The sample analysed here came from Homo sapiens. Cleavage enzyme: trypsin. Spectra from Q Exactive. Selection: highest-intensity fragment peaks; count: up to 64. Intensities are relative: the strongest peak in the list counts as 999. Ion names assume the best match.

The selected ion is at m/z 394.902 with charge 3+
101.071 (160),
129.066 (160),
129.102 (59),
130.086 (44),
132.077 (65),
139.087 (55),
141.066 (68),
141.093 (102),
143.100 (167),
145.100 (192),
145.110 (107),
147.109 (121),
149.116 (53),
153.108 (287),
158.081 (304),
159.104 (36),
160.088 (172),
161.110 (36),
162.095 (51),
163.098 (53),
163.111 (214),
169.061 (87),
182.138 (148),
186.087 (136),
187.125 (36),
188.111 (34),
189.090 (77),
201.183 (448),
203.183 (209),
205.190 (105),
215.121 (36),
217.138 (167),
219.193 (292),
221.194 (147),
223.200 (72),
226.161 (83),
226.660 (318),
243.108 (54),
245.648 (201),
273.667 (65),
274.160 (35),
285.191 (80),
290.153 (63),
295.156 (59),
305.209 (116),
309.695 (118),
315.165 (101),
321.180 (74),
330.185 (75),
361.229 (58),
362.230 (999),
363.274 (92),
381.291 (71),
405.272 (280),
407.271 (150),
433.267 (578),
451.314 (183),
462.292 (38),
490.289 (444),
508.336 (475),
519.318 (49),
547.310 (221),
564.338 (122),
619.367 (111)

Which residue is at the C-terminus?
It is lysine (K).

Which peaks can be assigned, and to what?
451.314 -> y1 +K[iTRAQ8plex]; 226.161 -> y1²⁺; 508.336 -> y2 +G; 362.230 -> b1 +[iTRAQ8plex]-G; 433.267 -> b2 +A; 490.289 -> b3 +G; 547.310 -> b4 +G; 619.367 -> y3-NH3; 405.272 -> a2; 462.292 -> a3; 519.318 -> a4; 186.087 -> internal-AGG; 243.108 -> internal-GGQ; 101.071 -> imm(Q); 305.209 -> tag ion

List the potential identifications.
[iTRAQ8plex]-GAGGQGK[iTRAQ8plex]
Confidence: fairly confident, 90%
Competing matches: none

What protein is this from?
Filamin-A (FLNA, P21333), residues 997 to 1003; it is shared, with other genes numbering 1.

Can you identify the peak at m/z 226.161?
The identity of the m/z 226.161 peak is y1²⁺: the last residue (K), charge 2+.